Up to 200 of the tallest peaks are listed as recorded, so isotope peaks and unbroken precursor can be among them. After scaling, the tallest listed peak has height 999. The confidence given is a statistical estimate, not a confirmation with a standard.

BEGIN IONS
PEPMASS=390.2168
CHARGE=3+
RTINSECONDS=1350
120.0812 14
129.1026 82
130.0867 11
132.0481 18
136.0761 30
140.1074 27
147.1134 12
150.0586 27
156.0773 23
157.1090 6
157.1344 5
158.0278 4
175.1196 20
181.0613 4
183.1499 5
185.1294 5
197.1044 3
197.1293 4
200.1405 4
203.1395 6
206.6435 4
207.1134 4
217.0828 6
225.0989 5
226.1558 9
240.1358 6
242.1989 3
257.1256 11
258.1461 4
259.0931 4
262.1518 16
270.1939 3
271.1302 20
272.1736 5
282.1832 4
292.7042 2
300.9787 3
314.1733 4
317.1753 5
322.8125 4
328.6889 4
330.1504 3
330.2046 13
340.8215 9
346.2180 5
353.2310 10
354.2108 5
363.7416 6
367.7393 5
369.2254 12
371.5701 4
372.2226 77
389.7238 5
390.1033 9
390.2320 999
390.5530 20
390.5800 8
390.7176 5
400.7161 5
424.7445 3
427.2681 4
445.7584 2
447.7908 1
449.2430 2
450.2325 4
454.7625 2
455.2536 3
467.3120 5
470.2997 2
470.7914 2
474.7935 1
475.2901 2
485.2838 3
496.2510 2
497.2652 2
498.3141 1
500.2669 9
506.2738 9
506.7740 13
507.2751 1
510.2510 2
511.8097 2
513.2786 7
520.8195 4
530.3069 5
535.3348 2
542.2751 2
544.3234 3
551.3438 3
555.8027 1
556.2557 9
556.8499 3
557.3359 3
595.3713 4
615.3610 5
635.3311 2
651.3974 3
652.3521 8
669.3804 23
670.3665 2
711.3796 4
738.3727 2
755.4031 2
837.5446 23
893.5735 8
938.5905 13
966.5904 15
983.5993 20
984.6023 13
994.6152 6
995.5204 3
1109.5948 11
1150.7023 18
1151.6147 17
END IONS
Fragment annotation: y_1-H2O at 157.1090, y_1 at 175.1196, a_2 at 242.1989, b_2 at 270.1939, y_2 at 272.1736, y_5^2 at 328.6889, y_3 at 369.2254, b_6^2 at 400.7161, b_7^2 at 449.2430, y_7^2 at 450.2325, a_4 at 485.2838, b_4-NH3 at 496.2510, y_4 at 500.2669, y_8^2 at 506.7740, y_8^2 isotope at 507.2751, b_4 at 513.2786, b_5-NH3 at 652.3521, b_5 at 669.3804, y_8-NH3 at 995.5204
Proposed peptide: RINERMPPR (90%)
Chemical formula: C48H85N19O13S | Intensity explained: 7% | Neutral mass: 1167.629 Da

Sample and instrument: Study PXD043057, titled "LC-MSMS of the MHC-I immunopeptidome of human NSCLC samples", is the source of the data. The biological source of the sample is Homo sapiens. Recorded for this sample: material: lung tumor tissue; clinical group: non-small cell lung carcinoma; extract: MHC class I immunoprecipitation (W6/32), eluted peptides. No protease step here; the peptides were measured undigested. Measurements were performed with orbitrap as the instrument.